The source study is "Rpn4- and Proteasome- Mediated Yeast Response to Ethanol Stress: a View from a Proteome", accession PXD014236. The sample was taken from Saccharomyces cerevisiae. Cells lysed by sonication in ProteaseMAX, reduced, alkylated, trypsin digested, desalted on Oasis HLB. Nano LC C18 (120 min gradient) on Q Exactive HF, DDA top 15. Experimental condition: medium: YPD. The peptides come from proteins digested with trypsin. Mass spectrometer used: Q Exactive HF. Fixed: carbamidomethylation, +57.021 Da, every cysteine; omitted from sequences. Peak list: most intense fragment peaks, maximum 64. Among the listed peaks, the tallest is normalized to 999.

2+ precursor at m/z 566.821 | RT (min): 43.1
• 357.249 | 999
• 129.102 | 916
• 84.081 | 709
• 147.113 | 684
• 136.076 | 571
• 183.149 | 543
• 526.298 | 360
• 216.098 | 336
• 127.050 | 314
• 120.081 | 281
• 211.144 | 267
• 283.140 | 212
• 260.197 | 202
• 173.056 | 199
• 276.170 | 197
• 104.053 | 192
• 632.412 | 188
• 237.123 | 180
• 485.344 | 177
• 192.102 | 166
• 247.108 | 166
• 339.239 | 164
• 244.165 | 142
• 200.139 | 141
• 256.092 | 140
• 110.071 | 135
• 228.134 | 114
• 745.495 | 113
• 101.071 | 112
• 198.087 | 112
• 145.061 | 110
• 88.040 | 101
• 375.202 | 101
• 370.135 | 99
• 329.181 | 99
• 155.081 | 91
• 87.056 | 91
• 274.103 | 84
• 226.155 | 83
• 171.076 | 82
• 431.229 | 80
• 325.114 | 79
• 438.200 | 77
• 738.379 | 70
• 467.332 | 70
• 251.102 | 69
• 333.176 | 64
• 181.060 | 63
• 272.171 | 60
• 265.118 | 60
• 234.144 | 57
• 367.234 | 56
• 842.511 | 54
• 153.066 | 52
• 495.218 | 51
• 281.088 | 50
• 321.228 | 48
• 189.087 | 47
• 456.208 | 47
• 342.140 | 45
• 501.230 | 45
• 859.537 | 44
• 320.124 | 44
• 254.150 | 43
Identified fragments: 147.113 [y1]; 260.197 [y2]; 357.249 [y3]; 485.344 [y4]; 632.412 [y5]; 745.495 [y6]; 859.537 [y7]; 173.056 [b2]; 274.103 [b3]; 501.230 [b5]; 129.102 [y1-H2O]; 339.239 [y3-H2O]; 467.332 [y4-H2O]; 842.511 [y7-NH3]; 256.092 [b3-H2O]; 370.135 [b4-H2O]; 145.061 [a2]; 329.181 [internal TNL]; 375.202 [internal NLF]; 84.081 [imm K-NH3]; 87.056 [imm N]; 88.040 [imm D]; 120.081 [imm F]
ID: GDTNLFKPIK (prob. 0.99)
Modifications: none
Chemical formula: C52H85N13O15
Calculated mass: 1131.6288 Da
Explained intensity: 50%
Bonds covered: 8 of 9
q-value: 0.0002
Taxon: Saccharomyces cerevisiae
Precursor neutral mass: 1131.627 Da
Peptide ends: one end was not made by the enzyme